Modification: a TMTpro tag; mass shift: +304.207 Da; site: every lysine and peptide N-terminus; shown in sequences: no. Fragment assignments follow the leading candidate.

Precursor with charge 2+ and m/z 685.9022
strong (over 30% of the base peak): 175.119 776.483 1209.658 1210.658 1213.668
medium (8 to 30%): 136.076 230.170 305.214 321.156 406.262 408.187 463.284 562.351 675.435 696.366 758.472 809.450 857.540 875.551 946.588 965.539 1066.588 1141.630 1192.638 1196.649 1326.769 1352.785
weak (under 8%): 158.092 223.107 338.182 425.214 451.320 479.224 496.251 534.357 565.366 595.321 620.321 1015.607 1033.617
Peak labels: 175.12 [y1], 338.18 [y2], 425.21 [y3], 496.25 [y4], 595.32 [y5], 696.37 [y6], 809.45 [y7], 965.54 [y9], 406.26 [b1], 463.28 [b2], 562.35 [b3], 675.44 [b4], 776.48 [b5], 875.55 [b6], 946.59 [b7], 1033.62 [b8], 158.09 [y1-NH3], 321.16 [y2-NH3], 408.19 [y3-NH3], 479.22 [y4-NH3], 758.47 [b5-H2O], 857.54 [b6-H2O], 1015.61 [b8-H2O], 534.36 [a3], 136.08 [immonium Y], 305.21 [intact tag]
Hits:
1) TGVLTVASYR | 99%
Precursor mass error: +0.6 ppm; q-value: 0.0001; Source protein: Prolyl 4-hydroxylase subunit alpha-2 (P4ha2, Q60716); Species: Mus musculus

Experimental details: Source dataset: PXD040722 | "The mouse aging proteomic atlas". The sample was sourced from Mus musculus. Peptides were produced with trypsin as the protease. For these measurements the instrument was Orbitrap Fusion Lumos.